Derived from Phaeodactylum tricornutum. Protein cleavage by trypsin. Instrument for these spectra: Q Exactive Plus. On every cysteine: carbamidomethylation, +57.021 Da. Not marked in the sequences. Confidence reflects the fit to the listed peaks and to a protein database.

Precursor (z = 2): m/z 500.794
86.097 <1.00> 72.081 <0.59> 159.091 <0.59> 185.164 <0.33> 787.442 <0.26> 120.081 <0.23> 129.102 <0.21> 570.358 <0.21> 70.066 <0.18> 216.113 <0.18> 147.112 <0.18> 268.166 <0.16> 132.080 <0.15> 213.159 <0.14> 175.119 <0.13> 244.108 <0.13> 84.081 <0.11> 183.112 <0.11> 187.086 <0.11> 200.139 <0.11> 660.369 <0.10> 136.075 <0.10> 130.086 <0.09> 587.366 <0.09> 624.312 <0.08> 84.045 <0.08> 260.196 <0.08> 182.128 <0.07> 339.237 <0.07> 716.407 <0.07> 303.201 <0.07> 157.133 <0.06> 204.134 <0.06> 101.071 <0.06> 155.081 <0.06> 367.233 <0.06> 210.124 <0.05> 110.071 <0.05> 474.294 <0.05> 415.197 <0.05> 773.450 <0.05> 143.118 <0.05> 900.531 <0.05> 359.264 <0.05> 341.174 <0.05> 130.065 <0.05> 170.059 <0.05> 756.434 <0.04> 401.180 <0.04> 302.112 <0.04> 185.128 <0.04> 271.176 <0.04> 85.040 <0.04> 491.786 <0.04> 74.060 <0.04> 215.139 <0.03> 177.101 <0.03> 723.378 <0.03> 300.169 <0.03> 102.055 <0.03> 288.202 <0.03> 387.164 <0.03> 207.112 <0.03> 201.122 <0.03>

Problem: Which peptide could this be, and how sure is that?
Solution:
#1 QVIWDVLK, probability 99%

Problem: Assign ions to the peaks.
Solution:
m/z 72.081: immonium V
m/z 84.045: immonium Q-NH3
m/z 84.081: immonium K-NH3
m/z 86.097: immonium L/I
m/z 101.071: a1
m/z 129.102: y1-H2O
m/z 130.086: y1-NH3
m/z 147.112: y1
m/z 159.091: immonium W
m/z 185.164: int VI-CO
m/z 200.139: a2
m/z 210.124: b2-H2O
m/z 213.159: int VI
m/z 260.196: y2
m/z 300.169: int IW
m/z 302.112: int WD
m/z 359.264: y3
m/z 401.180: int WDV
m/z 415.197: int IWD
m/z 474.294: y4
m/z 491.786: precursor-H2O²⁺
m/z 624.312: b5-H2O
m/z 660.369: y5
m/z 723.378: b6-H2O
m/z 773.450: y6

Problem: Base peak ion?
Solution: The signal at m/z 86.097 is annotated immonium L/I: the immonium ion of leucine or isoleucine.